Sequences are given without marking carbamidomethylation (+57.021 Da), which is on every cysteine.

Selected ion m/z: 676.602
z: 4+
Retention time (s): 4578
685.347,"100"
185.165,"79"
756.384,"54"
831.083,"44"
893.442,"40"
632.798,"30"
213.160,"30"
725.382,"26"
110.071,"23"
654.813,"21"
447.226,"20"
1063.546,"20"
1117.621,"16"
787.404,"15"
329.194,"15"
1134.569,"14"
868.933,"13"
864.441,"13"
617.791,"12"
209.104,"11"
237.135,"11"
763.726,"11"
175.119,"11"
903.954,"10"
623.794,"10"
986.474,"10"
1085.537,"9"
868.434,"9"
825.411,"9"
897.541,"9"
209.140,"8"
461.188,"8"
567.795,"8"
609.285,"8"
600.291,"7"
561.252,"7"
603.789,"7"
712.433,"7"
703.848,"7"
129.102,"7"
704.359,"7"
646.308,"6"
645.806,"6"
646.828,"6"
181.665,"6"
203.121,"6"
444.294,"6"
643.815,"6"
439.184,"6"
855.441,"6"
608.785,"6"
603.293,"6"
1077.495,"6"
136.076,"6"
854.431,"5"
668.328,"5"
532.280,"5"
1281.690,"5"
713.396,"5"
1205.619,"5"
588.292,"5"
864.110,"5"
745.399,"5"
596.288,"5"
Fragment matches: 110.071 -> imm(H); 175.119 -> y1; 185.165 -> a2; 209.104 -> int HA; 213.160 -> b2; 329.194 -> y3; 447.226 -> y8^2+; 532.280 -> y10^2+; 567.795 -> y11^2+; 588.292 -> y5; 646.828 -> y13^2+; 668.328 -> y6-NH3; 685.347 -> y6; 703.848 -> y14^2+; 725.382 -> y21^3+; 756.384 -> y7; 763.726 -> y22^3+; 787.404 -> y23^3+; 831.083 -> y24^3+; 864.110 -> y25^3+; 864.441 -> y25^3+ isotope; 893.442 -> y8; 1063.546 -> y10; 1205.619 -> y12
Putative peptide: IVMADSRPLTNVNSAAGLHAPMQPGR
Posterior probability: 99%
Modifications: none; Intensity explained: 62%; Cleavages seen: 16 of 25; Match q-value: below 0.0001; Neutral mass: 2702.379 Da

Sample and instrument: The sample comes from Mycobacterium tuberculosis H37Rv. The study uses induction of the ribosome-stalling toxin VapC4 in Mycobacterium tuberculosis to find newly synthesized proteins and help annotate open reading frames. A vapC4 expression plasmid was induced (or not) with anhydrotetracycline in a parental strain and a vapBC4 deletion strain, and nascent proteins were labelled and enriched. Enzyme: trypsin. The instrument used was Orbitrap Eclipse.